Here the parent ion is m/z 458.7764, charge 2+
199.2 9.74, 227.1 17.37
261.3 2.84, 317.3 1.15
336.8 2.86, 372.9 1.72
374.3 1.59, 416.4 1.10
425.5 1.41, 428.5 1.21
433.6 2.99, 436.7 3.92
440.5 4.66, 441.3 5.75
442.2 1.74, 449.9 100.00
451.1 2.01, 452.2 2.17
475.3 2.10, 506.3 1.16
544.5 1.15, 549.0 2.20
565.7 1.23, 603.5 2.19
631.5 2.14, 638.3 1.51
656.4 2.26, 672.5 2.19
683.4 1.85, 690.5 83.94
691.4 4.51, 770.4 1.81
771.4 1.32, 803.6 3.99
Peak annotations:
261.3  y2 +NK
475.3  y4 +TI
603.5  y5 +Q
690.5  y6 +S
803.6  y7 +L
227.1  b2 +IL
656.4  b6
672.5  y6-H2O
199.2  a2
449.9  precursor-H2O 2+
691.4  y6 isotope
Ranking:
1. ILSQTINK - 99%
Modified residues: none | Chemical formula: C40H73N11O13 | Mass error: -0.7 ppm | Matched intensity: 83% | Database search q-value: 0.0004 | From protein: DUF4747 family protein (PO127_11325, A0AAP3SE77) | Protein positions: 127-134 | Species: Bacteroides thetaiotaomicron | Neutral mass: 915.538 Da | Stretches of unproven order: T5-I6, N7-K8

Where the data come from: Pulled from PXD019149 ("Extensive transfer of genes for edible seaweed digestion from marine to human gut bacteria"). Organism of origin: Bacteroides thetaiotaomicron. Sample details: strain: 3731. The digesting enzyme was trypsin. Instrument and fragmentation method: LTQ Orbitrap Classic, CID. Fragments were measured at unit resolution, so match them within 0.5 m/z.